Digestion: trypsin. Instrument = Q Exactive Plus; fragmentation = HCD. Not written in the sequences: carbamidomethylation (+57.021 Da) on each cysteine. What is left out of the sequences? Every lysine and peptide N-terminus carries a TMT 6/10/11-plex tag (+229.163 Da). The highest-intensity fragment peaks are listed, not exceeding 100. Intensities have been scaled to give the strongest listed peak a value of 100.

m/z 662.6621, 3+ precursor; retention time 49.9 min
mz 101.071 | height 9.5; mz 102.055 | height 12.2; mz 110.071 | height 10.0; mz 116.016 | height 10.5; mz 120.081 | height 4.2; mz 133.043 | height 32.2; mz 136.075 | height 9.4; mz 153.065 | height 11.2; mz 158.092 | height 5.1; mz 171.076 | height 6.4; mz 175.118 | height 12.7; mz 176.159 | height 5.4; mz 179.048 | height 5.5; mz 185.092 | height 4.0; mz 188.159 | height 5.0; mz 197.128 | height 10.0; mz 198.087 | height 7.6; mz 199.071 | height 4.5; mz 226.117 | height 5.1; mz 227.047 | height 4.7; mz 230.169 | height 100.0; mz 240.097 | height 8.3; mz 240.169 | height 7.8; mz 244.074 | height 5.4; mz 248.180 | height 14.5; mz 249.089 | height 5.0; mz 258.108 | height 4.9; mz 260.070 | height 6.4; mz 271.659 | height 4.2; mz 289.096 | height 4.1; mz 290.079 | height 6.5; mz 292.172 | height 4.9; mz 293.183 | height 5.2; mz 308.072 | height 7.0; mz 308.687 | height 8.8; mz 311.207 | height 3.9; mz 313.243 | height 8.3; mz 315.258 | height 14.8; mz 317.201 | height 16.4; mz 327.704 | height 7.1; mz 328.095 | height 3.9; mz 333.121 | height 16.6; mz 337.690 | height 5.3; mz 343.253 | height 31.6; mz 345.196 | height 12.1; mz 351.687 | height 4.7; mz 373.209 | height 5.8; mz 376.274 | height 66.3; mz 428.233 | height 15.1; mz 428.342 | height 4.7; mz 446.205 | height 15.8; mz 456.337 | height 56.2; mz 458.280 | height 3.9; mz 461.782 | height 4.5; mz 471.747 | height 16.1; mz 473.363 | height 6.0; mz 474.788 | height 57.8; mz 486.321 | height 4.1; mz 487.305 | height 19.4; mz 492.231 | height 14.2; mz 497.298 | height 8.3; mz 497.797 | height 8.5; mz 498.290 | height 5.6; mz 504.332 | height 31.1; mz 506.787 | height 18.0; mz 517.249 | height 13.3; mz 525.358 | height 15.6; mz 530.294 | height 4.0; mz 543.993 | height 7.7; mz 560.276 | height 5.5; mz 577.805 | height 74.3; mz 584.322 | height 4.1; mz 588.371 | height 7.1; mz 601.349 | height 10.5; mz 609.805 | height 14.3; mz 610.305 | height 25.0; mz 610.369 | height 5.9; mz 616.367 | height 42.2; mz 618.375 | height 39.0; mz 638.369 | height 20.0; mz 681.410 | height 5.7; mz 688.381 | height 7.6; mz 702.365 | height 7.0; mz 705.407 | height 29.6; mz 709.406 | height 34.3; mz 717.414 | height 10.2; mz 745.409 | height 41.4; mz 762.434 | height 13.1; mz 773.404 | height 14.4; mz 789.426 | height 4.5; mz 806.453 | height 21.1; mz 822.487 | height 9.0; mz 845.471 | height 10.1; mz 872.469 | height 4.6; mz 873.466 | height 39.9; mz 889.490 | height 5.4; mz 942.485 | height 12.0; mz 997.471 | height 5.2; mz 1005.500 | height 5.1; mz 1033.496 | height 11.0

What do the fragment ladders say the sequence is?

At charge 3+, a precursor m/z of 662.6621 gives a neutral mass of 1984.964 Da.

Here is the y series, read from the C-terminus and starting from water plus a proton (19.018):
y1 376.274: +357.256 = K(+229.16)
y2 504.332: +128.058 = Q
y3 618.375: +114.043 = N
y4 705.407: +87.032 = S
y5 806.453: +101.046 = T
Subtracting the last y ion from MH+: 1179.52 = an unresolved gap

Reading the b ions from the N-terminus, with a proton (1.007) as the start:
b1 343.253: +342.246 = L/I with the terminal +229.16
b2 456.337: +113.084 = L/I
b3 616.367: +160.030 = C(+57.02)
b4 745.409: +129.042 = E
b5 873.466: +128.057 = Q
b6 1033.496: +160.030 = C(+57.02)

The complement of y 806.453 lies 147.03 from b 1033.496: M(+15.99)

Result: ILCEQCM[+15.9949]TSNQK, 1984.979 Da (calculated). Telling L from I takes more than these masses.

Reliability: 99%
Ion assignments:
| m/z | ion |
|---|---|
| 101.071 | immonium Q |
| 102.055 | immonium E |
| 133.043 | immonium C(cam) |
| 230.169 | cleaved tag |
| 315.258 | a1 |
| 343.253 | b1 |
| 376.274 | y1 |
| 428.342 | a2 |
| 456.337 | b2 |
| 486.321 | y2-18 |
| 487.305 | y2-17 |
| 504.332 | y2 |
| 588.371 | a3 |
| 601.349 | y3-17 |
| 616.367 | b3 |
| 618.375 | y3 |
| 688.381 | y4-17 |
| 705.407 | y4 |
| 717.414 | a4 |
| 745.409 | b4 |
| 789.426 | y5-17 |
| 806.453 | y5 |
| 845.471 | a5 |
| 873.466 | b5 |
| 889.490 | y6-64 |
| 1005.500 | a6 |
| 1033.496 | b6 |